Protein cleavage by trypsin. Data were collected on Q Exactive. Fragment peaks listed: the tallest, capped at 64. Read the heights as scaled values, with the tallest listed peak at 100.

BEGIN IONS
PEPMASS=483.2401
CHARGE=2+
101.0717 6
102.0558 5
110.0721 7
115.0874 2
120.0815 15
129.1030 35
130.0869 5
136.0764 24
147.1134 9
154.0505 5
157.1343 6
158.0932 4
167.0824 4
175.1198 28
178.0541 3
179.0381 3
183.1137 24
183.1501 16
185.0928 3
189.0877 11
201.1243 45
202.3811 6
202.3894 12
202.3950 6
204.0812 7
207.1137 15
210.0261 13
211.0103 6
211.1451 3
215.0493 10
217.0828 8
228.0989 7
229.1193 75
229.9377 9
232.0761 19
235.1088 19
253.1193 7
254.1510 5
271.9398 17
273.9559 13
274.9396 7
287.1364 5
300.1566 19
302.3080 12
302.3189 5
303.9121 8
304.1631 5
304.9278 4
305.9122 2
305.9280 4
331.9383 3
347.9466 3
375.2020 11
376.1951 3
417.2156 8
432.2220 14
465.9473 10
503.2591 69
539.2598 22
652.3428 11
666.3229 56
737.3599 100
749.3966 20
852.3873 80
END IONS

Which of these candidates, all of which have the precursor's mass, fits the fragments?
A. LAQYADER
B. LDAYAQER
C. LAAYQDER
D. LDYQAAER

The answer is B. b and y ions matched in the spectrum: 3 for A, 9 for B, 3 for C and 6 for D.

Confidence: confident
Annotated peaks: y6 737.3599 | y7 852.3873 | b2 229.1193 | y4 503.2591 | y5 666.3229 | a2 201.1243 | y1 175.1198 | Imm-Y 136.0764 | int AY 235.1088 | b3 300.1566 | int AY-CO 207.1137 | y3 432.2220 | Imm-Q 101.0717 | y2 304.1631 | Imm-E 102.0558 | y2-NH3 287.1364 | y1-NH3 158.0932